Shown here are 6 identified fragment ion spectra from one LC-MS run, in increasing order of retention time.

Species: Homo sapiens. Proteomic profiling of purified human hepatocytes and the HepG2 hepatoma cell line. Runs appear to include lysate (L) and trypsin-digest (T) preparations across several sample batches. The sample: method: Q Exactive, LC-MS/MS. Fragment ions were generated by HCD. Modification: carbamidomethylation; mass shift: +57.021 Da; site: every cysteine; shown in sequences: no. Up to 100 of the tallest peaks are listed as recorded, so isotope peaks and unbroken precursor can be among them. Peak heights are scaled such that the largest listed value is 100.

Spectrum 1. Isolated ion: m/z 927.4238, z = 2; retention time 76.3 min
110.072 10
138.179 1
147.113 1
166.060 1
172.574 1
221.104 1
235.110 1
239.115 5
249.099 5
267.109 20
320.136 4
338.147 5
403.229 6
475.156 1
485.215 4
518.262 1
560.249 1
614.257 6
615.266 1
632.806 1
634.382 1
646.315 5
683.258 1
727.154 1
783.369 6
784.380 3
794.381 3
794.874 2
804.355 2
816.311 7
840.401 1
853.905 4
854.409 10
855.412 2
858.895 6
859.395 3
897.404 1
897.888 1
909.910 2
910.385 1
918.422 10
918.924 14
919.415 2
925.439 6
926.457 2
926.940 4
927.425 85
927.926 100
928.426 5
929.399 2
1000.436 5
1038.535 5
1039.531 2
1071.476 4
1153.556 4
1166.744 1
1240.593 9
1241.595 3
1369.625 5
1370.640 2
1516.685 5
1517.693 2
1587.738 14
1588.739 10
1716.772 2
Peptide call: HEAFESDLAAHQDRVE (confident, 99%)
Molecular formula: C78H116N24O29 | Calculated monoisotopic mass: 1852.8340 Da
Marked peaks: H immonium 110.07; a2 239.12; b2-H2O 249.10; b2 267.11; b3-H2O 320.14; b3 338.15; y3 403.23; b4 485.22; y4 518.26; b5 614.26; b5 iso1 615.27; y5 646.32; y6 783.37; y14²⁺ 794.38; b14²⁺ 804.36; b7 816.31; b15²⁺ 853.91; y7 854.41; y7 iso1 855.41; y15²⁺ 858.90; y15²⁺ iso1 859.40; parent-H2O²⁺ 918.42; parent-NH3²⁺ 918.92; y8 925.44; parent²⁺ 927.43; parent²⁺ iso1 927.93; parent²⁺ iso2 928.43; b8 929.40; b9 1000.44; y9 1038.54; y9 iso1 1039.53; b10 1071.48; y10 1153.56; y11 1240.59; y11 iso1 1241.60; y12 1369.63; y13 1516.69; y13 iso1 1517.69; y14 1587.74; y14 iso1 1588.74; y15 1716.77

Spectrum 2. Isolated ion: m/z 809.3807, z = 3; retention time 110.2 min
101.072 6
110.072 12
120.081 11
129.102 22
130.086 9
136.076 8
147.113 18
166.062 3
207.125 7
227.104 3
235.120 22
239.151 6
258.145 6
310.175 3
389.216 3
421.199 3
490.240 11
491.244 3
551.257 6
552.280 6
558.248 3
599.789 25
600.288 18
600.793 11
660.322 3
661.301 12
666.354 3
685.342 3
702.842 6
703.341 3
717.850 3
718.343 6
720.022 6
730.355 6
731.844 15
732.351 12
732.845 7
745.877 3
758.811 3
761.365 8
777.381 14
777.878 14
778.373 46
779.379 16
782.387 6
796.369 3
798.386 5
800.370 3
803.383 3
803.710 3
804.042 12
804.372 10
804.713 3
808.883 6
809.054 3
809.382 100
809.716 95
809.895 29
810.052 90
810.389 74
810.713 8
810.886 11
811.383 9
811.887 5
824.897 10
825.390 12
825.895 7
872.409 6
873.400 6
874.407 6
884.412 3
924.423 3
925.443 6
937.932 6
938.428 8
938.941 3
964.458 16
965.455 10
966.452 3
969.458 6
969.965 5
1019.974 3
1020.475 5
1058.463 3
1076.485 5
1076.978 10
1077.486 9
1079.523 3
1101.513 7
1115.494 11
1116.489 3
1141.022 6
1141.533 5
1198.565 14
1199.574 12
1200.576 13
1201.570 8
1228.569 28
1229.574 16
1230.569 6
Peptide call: FARN(+0.98)GNPNGEGLPHWPEYNQK (probable, 85%) or FARNGNPN(+0.98)GEGLPHWPEYNQK (unlikely, 10%)
The peaks do not settle the modification site.
Molecular formula: C108H152N32O33 | Calculated monoisotopic mass: 2425.1200 Da
Marked peaks, assuming the first: Q immonium 101.07; H immonium 110.07; F immonium 120.08; y1-H2O 129.10; y1-NH3 130.09; Y immonium 136.08; y1 147.11; int(PH-CO) 207.13; int(PE) 227.10; int(PH) 235.12; y2-NH3 258.15; y3 389.22; int(PHW) 421.20; b4 490.24; b4 iso1 491.24; y8²⁺ 551.26; y4 552.28; b11²⁺ 558.25; y9²⁺ 599.79; y9²⁺ iso1 600.29; y9²⁺ iso2 600.79; b6 661.30; b14²⁺ 731.84; b14²⁺ iso1 732.35; y6 778.37; y6 iso1 779.38; parent-H2O³⁺ 803.38; parent³⁺ 809.38; parent³⁺ iso1 809.72; parent³⁺ iso2 810.05; parent³⁺ iso3 810.39; b15²⁺ 824.90; b8 872.41; b16²⁺ 873.40; y15-H2O²⁺ 874.41; b17²⁺ 937.93; b17²⁺ iso1 938.43; y7 964.46; y7 iso1 965.46; y7 iso2 966.45; b10 1058.46; b19²⁺ 1076.49; b19²⁺ iso1 1076.98; b19²⁺ iso2 1077.49; y8 1101.51; b11 1115.49; b11 iso1 1116.49; y9 1198.57; y9 iso1 1199.57; a12 1200.58; a12 iso1 1201.57; b12 1228.57; b12 iso1 1229.57; b12 iso2 1230.57

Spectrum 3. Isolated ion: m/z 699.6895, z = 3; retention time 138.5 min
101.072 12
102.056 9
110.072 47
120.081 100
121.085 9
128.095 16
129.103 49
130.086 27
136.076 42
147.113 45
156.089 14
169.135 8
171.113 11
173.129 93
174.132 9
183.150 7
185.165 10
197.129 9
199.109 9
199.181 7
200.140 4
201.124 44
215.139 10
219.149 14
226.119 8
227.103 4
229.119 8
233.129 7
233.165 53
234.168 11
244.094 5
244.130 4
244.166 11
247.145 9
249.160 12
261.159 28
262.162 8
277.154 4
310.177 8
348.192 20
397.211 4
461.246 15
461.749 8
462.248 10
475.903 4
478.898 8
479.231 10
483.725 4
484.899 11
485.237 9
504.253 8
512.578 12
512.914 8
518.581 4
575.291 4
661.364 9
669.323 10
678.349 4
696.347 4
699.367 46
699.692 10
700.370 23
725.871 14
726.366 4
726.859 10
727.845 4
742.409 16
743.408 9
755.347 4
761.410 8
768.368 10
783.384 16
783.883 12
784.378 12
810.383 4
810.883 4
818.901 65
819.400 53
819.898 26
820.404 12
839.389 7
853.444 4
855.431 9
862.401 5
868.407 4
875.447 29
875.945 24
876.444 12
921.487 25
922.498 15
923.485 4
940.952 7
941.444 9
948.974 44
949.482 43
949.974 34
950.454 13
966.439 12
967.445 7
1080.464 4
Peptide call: SIFLADINQERGINESYK (confident, 99%)
Molecular formula: C92H145N25O31 | Calculated monoisotopic mass: 2096.0538 Da
Marked peaks: Q immonium 101.07; E immonium 102.06; F immonium 120.08; F immonium iso1 121.09; y1-H2O 129.10; y1-NH3 130.09; Y immonium 136.08; y1 147.11; int(GI) 171.11; a2 173.13; a2 iso1 174.13; y3²⁺ 199.11; b2 201.12; int(DI) 229.12; int(IF-CO) 233.17; int(IF-CO) iso1 234.17; int(NE) 244.09; int(IF) 261.16; int(IF) iso1 262.16; y2 310.18; b3 348.19; y3 397.21; int(INQE) 485.24; y11²⁺ 669.32; parent³⁺ 699.69; y12²⁺ 725.87; y12²⁺ iso1 726.37; b7-H2O 742.41; b7-H2O iso1 743.41; y13²⁺ 783.38; y13²⁺ iso1 783.88; y13²⁺ iso2 784.38; y14-NH3²⁺ 810.38; y14-NH3²⁺ iso1 810.88; y14²⁺ 818.90; y14²⁺ iso1 819.40; y14²⁺ iso2 819.90; y14²⁺ iso3 820.40; y15²⁺ 875.45; y15²⁺ iso1 875.95; y15²⁺ iso2 876.44; y16²⁺ 948.97; y16²⁺ iso1 949.48

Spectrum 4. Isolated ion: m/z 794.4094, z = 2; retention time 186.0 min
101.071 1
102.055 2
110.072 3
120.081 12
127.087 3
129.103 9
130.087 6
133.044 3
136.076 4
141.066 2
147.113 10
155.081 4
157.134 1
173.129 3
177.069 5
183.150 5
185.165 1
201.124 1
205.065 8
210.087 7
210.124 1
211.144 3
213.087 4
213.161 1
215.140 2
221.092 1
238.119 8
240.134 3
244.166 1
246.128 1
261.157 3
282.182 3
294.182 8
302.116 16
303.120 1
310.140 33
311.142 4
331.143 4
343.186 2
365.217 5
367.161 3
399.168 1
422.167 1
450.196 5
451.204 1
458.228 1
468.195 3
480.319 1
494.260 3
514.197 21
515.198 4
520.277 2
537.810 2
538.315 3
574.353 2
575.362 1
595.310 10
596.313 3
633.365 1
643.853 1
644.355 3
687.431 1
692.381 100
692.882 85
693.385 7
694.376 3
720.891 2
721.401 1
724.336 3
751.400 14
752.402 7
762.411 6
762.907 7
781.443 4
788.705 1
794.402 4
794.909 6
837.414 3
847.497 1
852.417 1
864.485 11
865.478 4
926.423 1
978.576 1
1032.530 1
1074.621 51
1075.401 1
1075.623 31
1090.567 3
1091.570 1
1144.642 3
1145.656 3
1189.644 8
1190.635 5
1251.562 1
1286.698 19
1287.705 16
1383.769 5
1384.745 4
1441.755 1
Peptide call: M(+15.99)GPPDPILGVTEAFK (confident, 99%)
Molecular formula: C72H114N16O22S | Calculated monoisotopic mass: 1586.8014 Da
Marked peaks: E immonium 102.06; F immonium 120.08; int(GP-CO) 127.09; y1-H2O 129.10; y1-NH3 130.09; b2-CH4SO 141.07; y1 147.11; int(GP) 155.08; int(VT-CO) 173.13; a2 177.07; int(PI-CO) 183.15; int(VT) 201.12; b2 205.07; int(PI) 211.14; int(PD) 213.09; b3-CH4SO 238.12; y2 294.18; b3 302.12; b3 iso1 303.12; int(PPD) 310.14; int(PPD) iso1 311.14; y3 365.22; int(GPPD) 367.16; b4 399.17; b5-CH4SO 450.20; int(PILGV) 480.32; y4 494.26; b5 514.20; b5 iso1 515.20; int(PPDPI) 520.28; y10²⁺ 537.81; y5 595.31; y5 iso1 596.31; int(PPDPIL) 633.37; y12²⁺ 643.85; y13²⁺ 692.38; y13²⁺ iso1 692.88; y13²⁺ iso2 693.39; y6 694.38; y14²⁺ 720.89; b7 724.34; y7 751.40; y7 iso1 752.40; parent-CH4SO²⁺ 762.41; parent-CH4SO²⁺ iso1 762.91; b8 837.41; y8 864.49; y10 1074.62; y10 iso1 1075.62; y11 1189.64; y12 1286.70; y12 iso1 1287.71; y13 1383.77

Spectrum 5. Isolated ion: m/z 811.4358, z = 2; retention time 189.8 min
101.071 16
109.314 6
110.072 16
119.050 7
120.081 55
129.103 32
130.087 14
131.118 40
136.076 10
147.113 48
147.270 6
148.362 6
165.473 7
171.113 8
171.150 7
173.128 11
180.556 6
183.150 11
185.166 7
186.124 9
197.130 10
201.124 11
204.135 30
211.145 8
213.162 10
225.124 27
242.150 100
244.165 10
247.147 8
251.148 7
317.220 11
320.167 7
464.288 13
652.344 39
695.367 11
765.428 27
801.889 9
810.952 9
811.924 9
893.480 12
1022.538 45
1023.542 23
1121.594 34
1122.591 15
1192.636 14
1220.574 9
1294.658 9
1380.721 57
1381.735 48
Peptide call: LQSTAVEQIGMFLGK (confident, 99%)
Molecular formula: C72H120N18O22S | Calculated monoisotopic mass: 1620.8545 Da
Marked peaks: Q immonium 101.07; F immonium 120.08; y1-H2O 129.10; y1-NH3 130.09; y1 147.11; int(AV) 171.11; y2-H2O 186.12; y2 204.14; b2-NH3 225.12; b2 242.15; y3 317.22; y4 464.29; y6 652.34; y7 765.43; y8 893.48; y9 1022.54; y9 iso1 1023.54; y10 1121.59; y10 iso1 1122.59; y11 1192.64; y13 1380.72; y13 iso1 1381.74

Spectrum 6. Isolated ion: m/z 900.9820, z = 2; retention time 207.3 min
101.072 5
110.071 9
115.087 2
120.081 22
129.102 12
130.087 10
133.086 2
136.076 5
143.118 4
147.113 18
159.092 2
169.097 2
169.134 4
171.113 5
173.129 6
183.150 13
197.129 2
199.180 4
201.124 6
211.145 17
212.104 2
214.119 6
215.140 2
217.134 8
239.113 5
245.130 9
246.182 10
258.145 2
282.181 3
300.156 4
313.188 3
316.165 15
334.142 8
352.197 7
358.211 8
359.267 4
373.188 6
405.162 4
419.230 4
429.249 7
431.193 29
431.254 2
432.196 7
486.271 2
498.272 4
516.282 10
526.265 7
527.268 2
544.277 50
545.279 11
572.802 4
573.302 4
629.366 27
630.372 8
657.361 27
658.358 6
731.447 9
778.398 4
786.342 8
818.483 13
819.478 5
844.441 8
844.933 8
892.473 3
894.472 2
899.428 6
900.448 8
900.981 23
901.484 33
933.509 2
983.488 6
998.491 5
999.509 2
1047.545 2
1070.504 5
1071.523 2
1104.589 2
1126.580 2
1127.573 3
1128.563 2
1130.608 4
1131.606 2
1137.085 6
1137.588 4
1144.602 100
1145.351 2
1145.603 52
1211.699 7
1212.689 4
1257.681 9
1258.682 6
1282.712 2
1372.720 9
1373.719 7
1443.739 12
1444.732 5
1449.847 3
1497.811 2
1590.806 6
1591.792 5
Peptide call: LPFADIPNDSPFQIVK (confident, 99%)
Molecular formula: C85H129N19O24 | Calculated monoisotopic mass: 1799.9458 Da
Marked peaks: Q immonium 101.07; F immonium 120.08; y1-H2O 129.10; y1-NH3 130.09; y1 147.11; a2 183.15; b2 211.15; int(PN) 212.10; int(PF-CO) 217.13; int(PF) 245.13; y2 246.18; int(ADI) 300.16; int(PFA) 316.17; int(FAD) 334.14; b3 358.21; y3 359.27; int(PFQ) 373.19; b4 429.25; int(PFAD) 431.19; int(PFAD) iso1 432.20; int(PFQI) 486.27; a5 516.28; b5-H2O 526.27; b5-H2O iso1 527.27; b5 544.28; b5 iso1 545.28; y10²⁺ 572.80; y10²⁺ iso1 573.30; a6 629.37; a6 iso1 630.37; b6 657.36; y6 731.45; y7 818.48; y15²⁺ 844.44; parent-NH3²⁺ 892.47; parent²⁺ 900.98; parent²⁺ iso1 901.48; y8 933.51; b9 983.49; y9 1047.55; b10 1070.50; y10-H2O 1126.58; y10-NH3 1127.57; y10 1144.60; y10 iso1 1145.60; y11 1257.68; y11 iso1 1258.68; y12 1372.72; y12 iso1 1373.72; y13 1443.74; y13 iso1 1444.73; y14 1590.81